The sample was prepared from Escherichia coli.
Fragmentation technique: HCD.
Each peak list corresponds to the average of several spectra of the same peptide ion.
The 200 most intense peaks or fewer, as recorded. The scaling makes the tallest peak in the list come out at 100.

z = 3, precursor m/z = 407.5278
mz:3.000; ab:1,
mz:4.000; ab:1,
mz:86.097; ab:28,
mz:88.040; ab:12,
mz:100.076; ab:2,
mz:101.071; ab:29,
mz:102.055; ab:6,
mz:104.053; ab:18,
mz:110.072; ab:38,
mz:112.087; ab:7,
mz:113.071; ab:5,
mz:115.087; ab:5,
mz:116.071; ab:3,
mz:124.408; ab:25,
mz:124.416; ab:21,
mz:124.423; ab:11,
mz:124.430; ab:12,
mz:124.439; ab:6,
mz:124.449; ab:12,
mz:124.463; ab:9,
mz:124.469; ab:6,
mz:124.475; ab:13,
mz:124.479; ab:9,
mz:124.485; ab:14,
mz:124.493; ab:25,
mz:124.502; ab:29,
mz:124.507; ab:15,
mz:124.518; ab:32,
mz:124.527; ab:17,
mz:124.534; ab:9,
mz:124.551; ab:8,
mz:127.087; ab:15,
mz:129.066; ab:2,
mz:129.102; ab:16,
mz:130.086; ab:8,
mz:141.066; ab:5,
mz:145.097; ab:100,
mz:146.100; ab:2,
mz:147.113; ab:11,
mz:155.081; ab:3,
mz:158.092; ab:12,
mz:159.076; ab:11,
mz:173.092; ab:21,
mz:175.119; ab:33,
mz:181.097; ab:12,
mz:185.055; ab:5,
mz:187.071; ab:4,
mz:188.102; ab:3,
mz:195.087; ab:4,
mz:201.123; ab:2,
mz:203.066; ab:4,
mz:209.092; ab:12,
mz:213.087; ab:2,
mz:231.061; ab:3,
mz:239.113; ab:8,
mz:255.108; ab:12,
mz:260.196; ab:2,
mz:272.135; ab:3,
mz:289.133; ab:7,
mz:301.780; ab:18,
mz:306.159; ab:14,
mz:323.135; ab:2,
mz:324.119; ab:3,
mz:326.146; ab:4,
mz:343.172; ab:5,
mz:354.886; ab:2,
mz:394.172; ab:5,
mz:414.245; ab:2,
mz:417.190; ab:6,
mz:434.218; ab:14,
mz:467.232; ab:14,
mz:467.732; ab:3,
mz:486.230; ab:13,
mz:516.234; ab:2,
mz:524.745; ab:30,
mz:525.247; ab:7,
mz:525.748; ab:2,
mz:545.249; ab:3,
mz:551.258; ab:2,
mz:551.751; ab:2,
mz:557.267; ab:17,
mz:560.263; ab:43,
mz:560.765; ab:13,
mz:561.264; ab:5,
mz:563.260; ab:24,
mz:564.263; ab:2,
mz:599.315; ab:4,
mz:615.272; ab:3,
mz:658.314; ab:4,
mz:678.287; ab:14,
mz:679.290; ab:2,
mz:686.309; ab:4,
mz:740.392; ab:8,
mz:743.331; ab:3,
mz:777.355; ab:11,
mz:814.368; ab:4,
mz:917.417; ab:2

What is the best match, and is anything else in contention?
TADRVDEQMR
ID confidence: 0.99
Also possible: n/a

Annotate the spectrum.
immonium D	88.040
immonium Q	101.071
immonium E	102.055
immonium M	104.053
immonium R-NH3	112.087
a2	145.097
a2 13C	146.100
b2-H2O	155.081
y1-NH3	158.092
b2	173.092
y1	175.119
y2-NH3	289.133
y2	306.159
internal ADR	343.172
y3-NH3	417.190
y3	434.218
y7^2+	467.232
y7^2+ 13C	467.732
internal DRVD	486.230
y8-NH3^2+	516.234
y8^2+	524.745
y8^2+ 13C	525.247
y8^2+ 13C2	525.748
y4-H2O	545.249
y9-H2O^2+	551.258
y9-NH3^2+	551.751
y9^2+	560.263
y9^2+ 13C	560.765
y9^2+ 13C2	561.264
y4	563.260
y4 13C	564.263
b6	658.314
y5	678.287
y5 13C	679.290
y6	777.355

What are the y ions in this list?
y1, y2, y3, y4, y5, y6, y7, y8 and y9.

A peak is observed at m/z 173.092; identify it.
The signal at m/z 173.092 is annotated b2: the first 2 residues (TA), charge 1+.

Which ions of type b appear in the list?
b2 and b6.